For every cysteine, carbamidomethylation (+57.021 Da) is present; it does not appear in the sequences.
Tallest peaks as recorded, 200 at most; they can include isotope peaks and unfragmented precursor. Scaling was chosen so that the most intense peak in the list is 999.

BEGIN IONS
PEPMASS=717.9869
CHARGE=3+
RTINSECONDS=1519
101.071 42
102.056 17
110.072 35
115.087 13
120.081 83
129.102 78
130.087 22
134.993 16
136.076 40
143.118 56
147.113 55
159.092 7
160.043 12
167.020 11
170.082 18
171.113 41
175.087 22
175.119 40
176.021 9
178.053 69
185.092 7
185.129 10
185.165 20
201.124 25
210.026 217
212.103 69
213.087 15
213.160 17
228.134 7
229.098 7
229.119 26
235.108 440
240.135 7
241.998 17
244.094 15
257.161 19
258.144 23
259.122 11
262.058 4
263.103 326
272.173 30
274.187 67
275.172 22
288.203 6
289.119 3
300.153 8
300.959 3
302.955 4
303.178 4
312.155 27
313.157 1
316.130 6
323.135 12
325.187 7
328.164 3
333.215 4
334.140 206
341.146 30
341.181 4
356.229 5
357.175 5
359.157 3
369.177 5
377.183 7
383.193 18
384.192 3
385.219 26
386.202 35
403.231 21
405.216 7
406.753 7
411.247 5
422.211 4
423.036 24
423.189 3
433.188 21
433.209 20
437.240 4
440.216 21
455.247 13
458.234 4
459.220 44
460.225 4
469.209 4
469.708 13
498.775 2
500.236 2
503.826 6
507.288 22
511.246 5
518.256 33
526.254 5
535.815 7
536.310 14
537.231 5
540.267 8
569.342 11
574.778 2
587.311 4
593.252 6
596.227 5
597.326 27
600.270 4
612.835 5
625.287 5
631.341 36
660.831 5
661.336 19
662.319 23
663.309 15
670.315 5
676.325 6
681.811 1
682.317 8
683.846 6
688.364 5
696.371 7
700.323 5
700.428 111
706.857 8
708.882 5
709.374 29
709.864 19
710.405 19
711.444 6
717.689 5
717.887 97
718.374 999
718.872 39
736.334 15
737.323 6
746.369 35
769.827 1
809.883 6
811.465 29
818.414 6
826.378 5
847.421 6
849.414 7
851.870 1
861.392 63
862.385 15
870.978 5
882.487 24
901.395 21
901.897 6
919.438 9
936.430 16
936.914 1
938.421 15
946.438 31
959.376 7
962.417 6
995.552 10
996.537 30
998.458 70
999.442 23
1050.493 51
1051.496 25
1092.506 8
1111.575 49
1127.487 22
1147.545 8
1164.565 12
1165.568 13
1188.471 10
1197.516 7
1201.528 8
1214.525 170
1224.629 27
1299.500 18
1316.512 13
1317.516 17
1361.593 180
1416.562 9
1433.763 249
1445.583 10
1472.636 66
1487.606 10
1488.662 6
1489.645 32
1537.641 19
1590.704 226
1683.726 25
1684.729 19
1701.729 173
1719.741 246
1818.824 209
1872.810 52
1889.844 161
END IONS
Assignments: y1 at 147.113, y2 at 275.172, y3 at 403.231, y4 at 518.256, y5 at 631.341, y6 at 746.369, y7 at 861.392, y8 at 998.458, y9 at 1127.487, y10 at 1214.525, y11 at 1361.593, y12 at 1489.645, y13 at 1590.704, y14 at 1719.741, y15 at 1818.824, y16 at 1889.844, b2 at 263.103, b3 at 334.140, b4 at 433.209, b6 at 663.309, b8 at 938.421, y1-18 at 129.102, y1-17 at 130.087, y2-18 at 257.161, y2-17 at 258.144, y3-18 at 385.219, y3-17 at 386.202, y10-17 at 1197.516, y12-17 at 1472.636, y12-18^2 at 736.334, y14-18 at 1701.729, y14-17^2 at 851.870, y15-17^2 at 901.395, y16-17 at 1872.810, y16-18^2 at 936.430, y16-17^2 at 936.914, b3-18 at 316.130, a2 at 235.108, a4 at 405.216, internal AV-28 at 143.118, internal AV at 171.113, internal VE-28 at 201.124, internal VE at 229.119, internal DQ at 244.094, internal AVE at 300.153, internal ETQ-18 at 341.146, internal IDQ at 357.175, internal ETQ at 359.157, internal TQF at 377.183, Q immonium at 101.071, E immonium at 102.056, H immonium at 110.072, F immonium at 120.081, y15-17^2 isotope at 901.897
Proposed peptides:
  DFAVETQFSEHDDIDQQK (0.99)
Calculated mass: 2150.9393 Da; Mass error: -0.2 ppm; Bond coverage: 16 of 17; Protein: Coactosin (ACA1_035360, L8HCV2); Residues: 95-112; Measured neutral mass: 2150.939 Da; Order not fixed by the main ion series: D1-F2

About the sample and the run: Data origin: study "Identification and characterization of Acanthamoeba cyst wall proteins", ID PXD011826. Source organism: Acanthamoeba castellanii str. Neff. Recorded for this sample: strain: Neff; material: purified mature cyst walls. Peptides were generated by digestion with trypsin.